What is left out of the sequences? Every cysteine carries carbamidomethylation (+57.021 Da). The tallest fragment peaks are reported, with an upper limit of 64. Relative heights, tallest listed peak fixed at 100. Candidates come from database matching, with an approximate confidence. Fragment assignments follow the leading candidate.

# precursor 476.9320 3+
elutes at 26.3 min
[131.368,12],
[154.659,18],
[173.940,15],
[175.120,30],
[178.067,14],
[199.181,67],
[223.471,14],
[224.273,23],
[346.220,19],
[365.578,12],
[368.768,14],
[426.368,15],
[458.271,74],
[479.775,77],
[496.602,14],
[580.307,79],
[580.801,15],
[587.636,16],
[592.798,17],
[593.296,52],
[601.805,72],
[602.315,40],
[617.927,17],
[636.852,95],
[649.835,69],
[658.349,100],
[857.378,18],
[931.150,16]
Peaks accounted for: 175.120: y1; 199.181: a2; 346.220: y2; 479.775: y7(2+); 592.798: y9-H2O(2+); 593.296: y9-NH3(2+); 601.805: y9(2+); 649.835: y10-NH3(2+); 658.349: y10(2+)
Putative peptide: ILEDVRDLEK(+43.01)R
Match confidence: 85%
Could also be: -
PTMs: carbamylation on K10
Elemental formula: C60H105N19O21
Calculated monoisotopic mass: 1427.7732 Da
Precursor mass error: +0.6 ppm
Matched intensity: 49%
Cleavages seen: 5 of 10
Order not fixed by the main ion series: E3-D4, V5-E9

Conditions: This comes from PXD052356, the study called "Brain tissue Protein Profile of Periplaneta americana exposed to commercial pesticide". Species of origin: Periplaneta americana. Experimental condition: material: brain tissue; treatment: commercial pesticide (Laxman Rekha). Proteins were digested with trypsin. The fragmentation method was HCD, and the measurements were made on Q Exactive.